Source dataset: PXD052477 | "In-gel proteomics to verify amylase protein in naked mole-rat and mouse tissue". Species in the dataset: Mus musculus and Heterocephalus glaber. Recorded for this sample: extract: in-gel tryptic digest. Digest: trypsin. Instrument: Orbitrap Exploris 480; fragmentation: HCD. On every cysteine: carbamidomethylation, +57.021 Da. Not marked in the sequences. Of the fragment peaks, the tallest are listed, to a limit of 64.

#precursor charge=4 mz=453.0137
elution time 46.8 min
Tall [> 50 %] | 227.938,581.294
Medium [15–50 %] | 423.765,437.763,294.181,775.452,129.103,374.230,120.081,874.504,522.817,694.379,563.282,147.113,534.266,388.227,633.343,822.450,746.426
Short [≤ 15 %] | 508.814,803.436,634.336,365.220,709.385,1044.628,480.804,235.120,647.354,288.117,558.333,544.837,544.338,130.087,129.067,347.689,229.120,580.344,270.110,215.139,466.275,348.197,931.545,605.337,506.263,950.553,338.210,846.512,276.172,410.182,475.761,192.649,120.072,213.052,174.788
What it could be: {"KIPHEGLVIGALESAFK": 0.99}
Formula: C84H137N21O23
Matched intensity: 57%
Backbone bonds with an ion: 10 of 16
From protein: Protein phosphatase 1H isoform X1 (Ppm1h, A0AAX6RK57)
Organism: Heterocephalus glaber
Precursor neutral mass: 1808.026 Da
Identified fragments:
581.29  y5
437.76  b8++
294.18  y2
775.45  b7
129.10  y1-H2O
120.08  imm F
874.50  b8
522.82  b10++
694.38  y6
563.28  y5-H2O
147.11  y1
534.27  PHEGL internal
388.23  b7++
822.45  y8
365.22  y3
1044.63  b10
235.12  PH internal
288.12  ESA internal
558.33  b11++
130.09  y1-NH3
129.07  GA internal
347.69  y6++
270.11  ESA-H2O internal
348.20  y3-NH3
605.34  b5
276.17  y2-H2O